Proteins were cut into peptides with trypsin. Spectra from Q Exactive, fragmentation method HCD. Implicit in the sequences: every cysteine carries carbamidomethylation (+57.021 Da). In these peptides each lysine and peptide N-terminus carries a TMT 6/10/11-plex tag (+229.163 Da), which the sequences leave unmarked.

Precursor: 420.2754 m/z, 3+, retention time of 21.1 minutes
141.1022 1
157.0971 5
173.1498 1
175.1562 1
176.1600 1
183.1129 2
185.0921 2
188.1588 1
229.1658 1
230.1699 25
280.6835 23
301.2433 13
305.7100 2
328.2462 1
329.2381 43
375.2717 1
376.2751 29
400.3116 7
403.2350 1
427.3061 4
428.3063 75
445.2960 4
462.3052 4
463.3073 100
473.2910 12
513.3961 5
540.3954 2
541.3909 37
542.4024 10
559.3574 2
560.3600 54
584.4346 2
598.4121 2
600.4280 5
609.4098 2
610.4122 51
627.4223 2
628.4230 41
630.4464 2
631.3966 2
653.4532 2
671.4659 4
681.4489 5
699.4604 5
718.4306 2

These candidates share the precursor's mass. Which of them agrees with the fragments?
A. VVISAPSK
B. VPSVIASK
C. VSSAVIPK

VVISAPSK, option A. Matched b and y ions by option: 11 for A, 3 for B and 2 for C.

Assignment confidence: 99%
Ion assignments: 376.28 y1, 463.31 y2, 560.36 y3, 280.68 y3++, 631.40 y4, 718.43 y5, 329.24 b1, 428.31 b2, 541.39 b3, 628.42 b4, 699.46 b5, 445.30 y2-H2O, 610.41 b4-H2O, 681.45 b5-H2O, 301.24 a1, 400.31 a2, 513.40 a3, 600.43 a4, 671.47 a5, 157.10 int PS-CO, 185.09 int PS, 230.17 tag ion